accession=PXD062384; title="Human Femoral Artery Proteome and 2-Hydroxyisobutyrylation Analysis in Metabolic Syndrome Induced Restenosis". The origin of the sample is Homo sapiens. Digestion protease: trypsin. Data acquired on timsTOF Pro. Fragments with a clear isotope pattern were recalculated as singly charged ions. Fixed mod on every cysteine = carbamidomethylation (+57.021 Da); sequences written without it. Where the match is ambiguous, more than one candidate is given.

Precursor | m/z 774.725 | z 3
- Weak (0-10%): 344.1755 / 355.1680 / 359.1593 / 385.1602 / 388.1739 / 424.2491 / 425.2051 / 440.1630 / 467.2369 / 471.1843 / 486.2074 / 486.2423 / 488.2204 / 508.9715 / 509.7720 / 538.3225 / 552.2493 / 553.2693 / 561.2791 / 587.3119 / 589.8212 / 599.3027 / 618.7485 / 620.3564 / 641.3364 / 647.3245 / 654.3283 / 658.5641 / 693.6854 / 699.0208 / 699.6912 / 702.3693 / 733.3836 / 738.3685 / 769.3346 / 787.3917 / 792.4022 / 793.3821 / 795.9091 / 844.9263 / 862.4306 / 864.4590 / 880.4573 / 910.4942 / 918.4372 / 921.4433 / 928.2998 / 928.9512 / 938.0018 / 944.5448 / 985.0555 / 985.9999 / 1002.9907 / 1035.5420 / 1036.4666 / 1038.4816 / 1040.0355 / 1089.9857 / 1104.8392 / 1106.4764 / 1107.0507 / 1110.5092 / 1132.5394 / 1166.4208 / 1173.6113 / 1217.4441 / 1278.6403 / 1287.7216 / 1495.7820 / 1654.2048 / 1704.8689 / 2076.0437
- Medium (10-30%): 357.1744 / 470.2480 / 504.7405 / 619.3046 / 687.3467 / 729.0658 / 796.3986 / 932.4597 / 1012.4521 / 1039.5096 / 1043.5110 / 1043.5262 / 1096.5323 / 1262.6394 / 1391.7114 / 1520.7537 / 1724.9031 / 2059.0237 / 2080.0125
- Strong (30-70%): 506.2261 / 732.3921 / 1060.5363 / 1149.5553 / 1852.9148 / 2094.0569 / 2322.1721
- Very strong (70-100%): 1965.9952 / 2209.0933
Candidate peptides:
  IDQLEGDHQLIQEALIFDN[-17.0265]K | 0.70
Fragment assignments:
y19	2209.0933
y17	1965.9952
prec	2322.1721
y18	2094.0569
y6	732.3921
y9	1060.5363
y16	1852.9148
b10	1149.5553
y4	506.2261
b3	357.1744
y8	932.4597
y5	619.3046
b11	1262.6394
b12-NH3^2	687.3467
y9-NH3	1043.5110
y19-NH3^2	1096.5323
y18-H2O	2076.0437
y4-H2O	488.2204
y3	359.1593
b9	1036.4666
y10	1173.6113
b18^2	1040.0355
y15^2	862.4306
y16-NH3^2	918.4372
b14-NH3^2	787.3917
b10-NH3	1132.5394
b5	599.3027
y10^2	587.3119